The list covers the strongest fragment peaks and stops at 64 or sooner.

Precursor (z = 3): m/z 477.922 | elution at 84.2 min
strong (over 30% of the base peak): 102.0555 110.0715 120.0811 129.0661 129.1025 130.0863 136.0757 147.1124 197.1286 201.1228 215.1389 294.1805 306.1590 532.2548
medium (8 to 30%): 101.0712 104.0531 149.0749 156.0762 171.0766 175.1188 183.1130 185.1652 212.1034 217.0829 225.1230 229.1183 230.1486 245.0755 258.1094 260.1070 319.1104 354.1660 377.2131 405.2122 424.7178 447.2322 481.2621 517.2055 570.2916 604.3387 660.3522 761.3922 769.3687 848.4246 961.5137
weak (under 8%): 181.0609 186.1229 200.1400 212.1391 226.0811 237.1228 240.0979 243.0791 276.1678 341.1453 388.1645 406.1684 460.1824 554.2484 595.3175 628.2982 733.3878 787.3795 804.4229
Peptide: EIEVLSTKPEMR
Reliability: 99%
Chemical formula: C61H106N16O21S
Calculated monoisotopic mass: 1430.7439 Da
Bond coverage: 8 of 11
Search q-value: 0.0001
Protein match: Large ribosomal subunit protein bL31 (rpmE, P66185)
Observed mass: 1430.744 Da
Order not fixed by the main ion series: E1-I2, E3-V4, P9-E10
Explained peaks: 102.0555 (a1) | 104.0531 (M immonium) | 175.1188 (y1) | 215.1389 (a2) | 225.1230 (b2-H2O) | 306.1590 (y2) | 354.1660 (b3-H2O) | 424.7178 (y7^2) | 481.2621 (y8^2) | 532.2548 (y4) | 595.3175 (y10^2) | 660.3522 (y5) | 761.3922 (y6) | 848.4246 (y7) | 961.5137 (y8)
Probably mixed in: FAGNYAAENLTTR, 3+, precursor 476.57. Ions: 276.1678 (y2) | 377.2131 (y3) | 604.3387 (y5) | 733.3878 (y6) | 804.4229 (y7)

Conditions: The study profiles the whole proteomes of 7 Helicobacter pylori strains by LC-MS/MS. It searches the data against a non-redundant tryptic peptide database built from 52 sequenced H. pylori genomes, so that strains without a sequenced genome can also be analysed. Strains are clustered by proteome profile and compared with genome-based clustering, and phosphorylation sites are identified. The sample: organism: Helicobacter pylori. Proteolysis: trypsin.